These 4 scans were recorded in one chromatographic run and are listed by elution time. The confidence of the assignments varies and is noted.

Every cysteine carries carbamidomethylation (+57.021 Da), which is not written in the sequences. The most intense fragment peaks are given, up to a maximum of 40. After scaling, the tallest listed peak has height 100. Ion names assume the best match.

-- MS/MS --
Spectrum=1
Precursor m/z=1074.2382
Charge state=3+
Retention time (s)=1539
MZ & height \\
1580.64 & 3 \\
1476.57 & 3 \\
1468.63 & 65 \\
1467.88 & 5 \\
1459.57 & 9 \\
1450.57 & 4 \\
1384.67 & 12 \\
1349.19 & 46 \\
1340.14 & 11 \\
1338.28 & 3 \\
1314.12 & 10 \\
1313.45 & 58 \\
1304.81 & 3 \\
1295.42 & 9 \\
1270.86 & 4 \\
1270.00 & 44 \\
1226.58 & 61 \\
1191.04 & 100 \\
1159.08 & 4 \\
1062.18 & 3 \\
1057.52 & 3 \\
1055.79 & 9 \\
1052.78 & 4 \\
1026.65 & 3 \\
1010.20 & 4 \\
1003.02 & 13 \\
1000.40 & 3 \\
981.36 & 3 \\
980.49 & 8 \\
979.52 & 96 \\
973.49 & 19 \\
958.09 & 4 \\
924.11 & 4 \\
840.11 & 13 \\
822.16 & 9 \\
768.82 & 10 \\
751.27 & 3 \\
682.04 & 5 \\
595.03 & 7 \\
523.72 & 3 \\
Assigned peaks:
| m/z | ion |
|---|---|
| 595.03 | b8 |
| 682.04 | b9 |
| 751.27 | b10-H2O |
| 822.16 | b11-H2O |
| 840.11 | b11 |
| 979.52 | y31^3+ |
| 1003.02 | y32^3+ |
| 1010.20 | a13 |
| 1026.65 | y33^3+ |
| 1191.04 | y24^2+ |
| 1226.58 | y25^2+ |
| 1270.00 | y26^2+ |
| 1313.45 | y27^2+ |
| 1340.14 | y28-H2O^2+ |
| 1349.19 | y28^2+ |
| 1384.67 | y29^2+ |
| 1459.57 | y31-H2O^2+ |
| 1468.63 | y31^2+ |
Leading candidate: AAAAPAAASSAPTSSGVVAAAANPNKQVLAM[+15.9949]PSVR
Estimated confidence: fairly high
Formula: C136H230N42O46S | Organism: Trichococcus patagoniensis

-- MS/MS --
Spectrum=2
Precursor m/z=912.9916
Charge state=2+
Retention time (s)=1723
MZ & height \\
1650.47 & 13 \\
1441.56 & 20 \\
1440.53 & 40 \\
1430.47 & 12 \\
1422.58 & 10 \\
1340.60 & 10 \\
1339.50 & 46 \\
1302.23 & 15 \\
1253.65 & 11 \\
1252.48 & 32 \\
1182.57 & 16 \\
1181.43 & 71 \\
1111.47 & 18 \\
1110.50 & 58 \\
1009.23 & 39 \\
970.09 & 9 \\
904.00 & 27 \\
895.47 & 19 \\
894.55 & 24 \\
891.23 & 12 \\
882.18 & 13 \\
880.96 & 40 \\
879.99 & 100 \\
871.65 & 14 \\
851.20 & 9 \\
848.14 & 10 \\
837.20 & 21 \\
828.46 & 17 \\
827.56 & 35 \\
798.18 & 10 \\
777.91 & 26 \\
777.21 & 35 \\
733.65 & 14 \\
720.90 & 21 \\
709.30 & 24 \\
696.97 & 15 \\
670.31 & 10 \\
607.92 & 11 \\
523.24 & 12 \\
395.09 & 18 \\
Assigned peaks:
| m/z | ion |
|---|---|
| 395.09 | y3 |
| 523.24 | y4 |
| 670.31 | y12^2+ |
| 709.30 | y5 |
| 720.90 | y13^2+ |
| 777.21 | y14^2+ |
| 798.18 | b9-H2O |
| 827.56 | y15^2+ |
| 837.20 | y6 |
| 891.23 | y7-NH3 |
| 904.00 | precursor-H2O^2+ |
| 1009.23 | y8 |
| 1110.50 | y9 |
| 1111.47 | y9 M+1 |
| 1181.43 | y10 |
| 1182.57 | y10 M+1 |
| 1252.48 | y11 |
| 1253.65 | y11 M+1 |
| 1339.50 | y12 |
| 1340.60 | y12 M+1 |
| 1422.58 | y13-H2O |
| 1430.47 | b14 |
| 1440.53 | y13 |
| 1441.56 | y13 M+1 |
| 1650.47 | b16 |
Leading candidate: GITITSAATTAQWKGYR
Estimated confidence: high
Formula: C81H129N23O25 | Organism: Trichococcus patagoniensis

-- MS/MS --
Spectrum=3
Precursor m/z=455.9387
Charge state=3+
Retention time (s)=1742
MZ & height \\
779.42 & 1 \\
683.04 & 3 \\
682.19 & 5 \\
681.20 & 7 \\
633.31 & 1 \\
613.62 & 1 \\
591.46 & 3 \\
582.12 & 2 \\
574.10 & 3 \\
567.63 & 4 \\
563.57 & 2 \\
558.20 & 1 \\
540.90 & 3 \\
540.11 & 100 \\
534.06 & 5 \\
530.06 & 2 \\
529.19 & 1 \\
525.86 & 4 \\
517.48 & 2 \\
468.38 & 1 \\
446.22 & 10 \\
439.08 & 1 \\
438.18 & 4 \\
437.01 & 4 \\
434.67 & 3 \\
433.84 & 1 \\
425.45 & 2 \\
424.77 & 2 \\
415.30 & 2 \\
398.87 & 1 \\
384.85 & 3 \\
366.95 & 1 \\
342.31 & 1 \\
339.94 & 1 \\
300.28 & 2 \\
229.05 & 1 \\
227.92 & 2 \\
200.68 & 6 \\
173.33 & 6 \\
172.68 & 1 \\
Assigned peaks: no ion series assigned
Leading candidate: unidentified

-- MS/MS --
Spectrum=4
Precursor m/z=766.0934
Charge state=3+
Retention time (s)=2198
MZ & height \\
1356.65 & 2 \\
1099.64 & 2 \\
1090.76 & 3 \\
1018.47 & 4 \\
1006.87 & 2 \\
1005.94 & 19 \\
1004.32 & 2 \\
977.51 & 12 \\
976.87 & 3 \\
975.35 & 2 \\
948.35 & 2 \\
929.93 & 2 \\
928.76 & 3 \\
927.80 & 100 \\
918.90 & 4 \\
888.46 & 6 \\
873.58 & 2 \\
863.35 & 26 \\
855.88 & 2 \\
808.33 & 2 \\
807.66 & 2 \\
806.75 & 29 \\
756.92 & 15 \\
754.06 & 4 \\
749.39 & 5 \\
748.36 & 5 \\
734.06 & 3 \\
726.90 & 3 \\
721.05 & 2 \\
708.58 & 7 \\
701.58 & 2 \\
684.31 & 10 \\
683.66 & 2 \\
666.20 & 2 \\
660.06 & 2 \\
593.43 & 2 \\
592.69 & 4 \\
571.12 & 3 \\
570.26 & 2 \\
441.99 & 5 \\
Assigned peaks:
| m/z | ion |
|---|---|
| 441.99 | b5 |
| 571.12 | b6 |
| 684.31 | b7 |
| 749.39 | y13-H2O^2+ |
| 806.75 | y14^2+ |
| 863.35 | y15^2+ |
| 918.90 | y16-H2O^2+ |
| 927.80 | y16^2+ |
| 977.51 | y17^2+ |
| 1005.94 | y18^2+ |
Leading candidate: GDLGVEIPTEEVPIAQKM[+15.9949]LIK
Estimated confidence: fairly high
Formula: C102H174N24O33S | Organism: Trichococcus patagoniensis

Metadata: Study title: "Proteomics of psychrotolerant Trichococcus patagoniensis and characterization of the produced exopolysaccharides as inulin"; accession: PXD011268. Species of origin: Trichococcus patagoniensis. Experimental condition: strain: DSM 18806T; material: cells; treatment: growth at 0 °C; extract: French press lysate, in-gel tryptic digest; fraction: gel slice b. Proteolytic enzyme: trypsin. Setup: LTQ Orbitrap, CID. Fragment m/z values are accurate only to about 0.5.